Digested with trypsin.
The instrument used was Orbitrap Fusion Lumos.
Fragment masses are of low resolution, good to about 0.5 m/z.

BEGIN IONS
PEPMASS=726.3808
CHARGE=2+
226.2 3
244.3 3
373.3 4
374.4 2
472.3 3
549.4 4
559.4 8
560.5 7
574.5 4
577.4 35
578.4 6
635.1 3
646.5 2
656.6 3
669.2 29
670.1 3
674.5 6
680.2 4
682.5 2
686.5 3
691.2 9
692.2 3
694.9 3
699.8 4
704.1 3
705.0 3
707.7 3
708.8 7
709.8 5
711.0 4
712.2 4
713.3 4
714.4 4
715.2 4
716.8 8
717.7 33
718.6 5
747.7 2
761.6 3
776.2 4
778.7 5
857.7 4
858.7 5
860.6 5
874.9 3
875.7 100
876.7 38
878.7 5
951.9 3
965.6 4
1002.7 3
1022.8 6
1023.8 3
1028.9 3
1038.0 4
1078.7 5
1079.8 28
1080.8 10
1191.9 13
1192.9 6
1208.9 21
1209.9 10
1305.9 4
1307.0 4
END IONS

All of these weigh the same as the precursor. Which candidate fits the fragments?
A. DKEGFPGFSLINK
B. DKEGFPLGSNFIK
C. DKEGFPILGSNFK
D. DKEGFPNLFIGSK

A; DKEGFPGFSLINK. Number of matched b and y ions: 17 for A, 12 for B, 11 for C and 11 for D.

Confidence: confident, 99%
Peak identities: 373.3 (b(3)), 549.4 (a(5)), 559.4 (b(5)-18), 574.5 (y(5)), 577.4 (b(5)), 578.4 (b(5)+i), 646.5 (a(6)), 669.2 (y(12)^2), 674.5 (b(6)), 717.7 (prec-18^2), 761.6 (y(7)-17), 778.7 (y(7)), 857.7 (y(8)-18), 858.7 (y(8)-17), 860.6 (b(8)-18), 875.7 (y(8)), 876.7 (y(8)+i), 878.7 (b(8)), 965.6 (b(9)), 1022.8 (y(9)), 1023.8 (y(9)+i), 1078.7 (b(10)), 1079.8 (y(10)), 1080.8 (y(10)+i), 1191.9 (b(11)), 1192.9 (b(11)+i), 1208.9 (y(11)), 1209.9 (y(11)+i), 1305.9 (b(12))